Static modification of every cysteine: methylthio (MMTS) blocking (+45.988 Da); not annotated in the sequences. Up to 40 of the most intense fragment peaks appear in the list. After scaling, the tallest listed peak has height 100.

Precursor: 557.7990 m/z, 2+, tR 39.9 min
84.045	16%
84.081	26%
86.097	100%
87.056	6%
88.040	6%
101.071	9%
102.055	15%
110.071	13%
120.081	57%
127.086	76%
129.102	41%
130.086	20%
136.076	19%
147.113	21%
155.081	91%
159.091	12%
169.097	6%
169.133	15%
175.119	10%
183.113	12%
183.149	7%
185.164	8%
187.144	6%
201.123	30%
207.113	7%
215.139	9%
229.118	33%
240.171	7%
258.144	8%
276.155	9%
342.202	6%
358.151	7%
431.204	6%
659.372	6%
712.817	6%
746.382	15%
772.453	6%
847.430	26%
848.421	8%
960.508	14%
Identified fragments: 147.113 (y1), 276.155 (y2), 746.382 (y6), 847.430 (y7), 960.508 (y8), 155.081 (b2), 129.102 (y1-H2O), 130.086 (y1-NH3), 258.144 (y2-H2O), 127.086 (a2), 240.171 (a3), 187.144 (int. LT-CO), 215.139 (int. LT), 358.151 (int. GNW), 84.045 (imm E-H2O), 84.081 (imm K-NH3), 86.097 (imm L/I), 87.056 (imm N), 102.055 (imm E), 159.091 (imm W)
Best hit: GPLTGNWIEK
Assignment confidence: 0.99
Close rivals: nothing close
Chemical formula: C51H79N13O15 | Theoretical neutral mass: 1113.5819 Da | Precursor error: +1.4 ppm | Share of listed intensity explained: 66% | Source protein: Phosphatidylinositol transfer protein alpha isoform (LOC103512748, A0A1S4EFK9) | Location: 176-185 | Neutral mass: 1113.583 Da | Stretches of unproven order: G1-P2, G5-I8

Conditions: The specimen is from Diaphorina citri. Digest: trypsin. Spectrometer: Q Exactive.